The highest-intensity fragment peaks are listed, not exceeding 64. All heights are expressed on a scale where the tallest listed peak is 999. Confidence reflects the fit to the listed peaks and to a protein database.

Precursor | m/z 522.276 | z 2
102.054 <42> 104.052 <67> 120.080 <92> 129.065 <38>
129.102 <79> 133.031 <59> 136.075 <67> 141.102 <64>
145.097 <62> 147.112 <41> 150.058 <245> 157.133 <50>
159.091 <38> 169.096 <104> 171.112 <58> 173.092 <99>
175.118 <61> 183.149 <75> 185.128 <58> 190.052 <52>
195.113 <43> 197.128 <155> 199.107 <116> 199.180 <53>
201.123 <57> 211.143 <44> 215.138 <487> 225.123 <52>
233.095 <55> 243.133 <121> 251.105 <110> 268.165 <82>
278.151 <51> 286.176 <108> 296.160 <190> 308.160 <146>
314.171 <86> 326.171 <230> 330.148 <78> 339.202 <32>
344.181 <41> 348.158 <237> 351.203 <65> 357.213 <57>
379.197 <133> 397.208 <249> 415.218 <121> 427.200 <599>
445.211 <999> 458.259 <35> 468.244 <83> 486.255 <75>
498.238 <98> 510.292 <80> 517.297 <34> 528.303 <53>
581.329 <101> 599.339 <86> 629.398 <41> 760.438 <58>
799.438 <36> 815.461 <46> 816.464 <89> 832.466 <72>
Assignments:
445.21: y4
427.20: y4-H2O
215.14: a2
397.21: b4-H2O
150.06: y1
348.16: y3
326.17: b3-H2O
296.16: internal-PPT
243.13: b2
415.22: b4
199.11: internal-PT
251.11: y2
286.18: internal-ITA
169.10: internal-AP
581.33: b6-H2O
173.09: internal-TA
498.24: y5-H2O
599.34: b6
268.17: internal-ITA-H2O
510.29: b5-H2O
330.15: y3-H2O
104.05: Imm-M
141.10: internal-AP-CO
145.10: internal-TA-CO
171.11: internal-PT-CO
185.13: internal-AL
357.21: internal-TALA
233.10: y2-H2O
528.30: b5
225.12: b2-H2O
278.15: internal-PPT-H2O
157.13: internal-AL-CO
195.11: internal-PP
102.05: a1
344.18: b3
First choice: EITALAPPTM [99%]
Modifications: none; Calculated monoisotopic mass: 1042.5369 Da; Backbone bonds with an ion: 8 of 9; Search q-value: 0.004; Peptide ends: one end was not made by the enzyme; Order not shown by the fragments: E1-I2

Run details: The protease used was trypsin. Instrument for these spectra: Orbitrap Fusion Lumos.